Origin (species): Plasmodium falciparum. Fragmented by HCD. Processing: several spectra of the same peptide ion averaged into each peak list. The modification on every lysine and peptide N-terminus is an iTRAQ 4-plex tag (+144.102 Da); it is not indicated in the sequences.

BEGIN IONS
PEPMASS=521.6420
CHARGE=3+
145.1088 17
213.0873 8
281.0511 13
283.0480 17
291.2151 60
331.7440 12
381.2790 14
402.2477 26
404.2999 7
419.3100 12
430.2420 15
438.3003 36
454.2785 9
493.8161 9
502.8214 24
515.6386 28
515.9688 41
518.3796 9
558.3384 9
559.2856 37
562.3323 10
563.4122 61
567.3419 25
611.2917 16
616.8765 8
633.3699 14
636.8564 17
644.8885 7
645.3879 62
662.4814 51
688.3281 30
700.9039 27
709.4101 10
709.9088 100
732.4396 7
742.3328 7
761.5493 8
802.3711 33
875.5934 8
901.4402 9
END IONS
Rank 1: EGVEENVVKK
P(correct): 99%
Elemental formula: C60[13C]9H119N16[15N]3O21; Calculated mass: 1561.9041 Da; Explained intensity: 70%; Cleavages seen: 9 of 9; Order not shown by the fragments: none
Identified fragments: [(645.3879, "y9^2"), (563.4122, "y2"), (291.2151, "y1"), (662.4814, "y3"), (515.9688, "p-17^3"), (559.2856, "b4"), (438.3003, "y5^2"), (802.3711, "b6"), (688.3281, "b5"), (515.6386, "p-18^3"), (402.2477, "a3"), (567.3419, "y7^2"), (502.8214, "y6^2"), (145.1088, "tag ion"), (636.8564, "b9^2"), (430.2420, "b3"), (381.2790, "y4^2"), (331.7440, "y3^2"), (901.4402, "b7"), (493.8161, "y6-18^2"), (558.3384, "y7-18^2"), (875.5934, "y5"), (761.5493, "y4"), (616.8765, "y8^2")]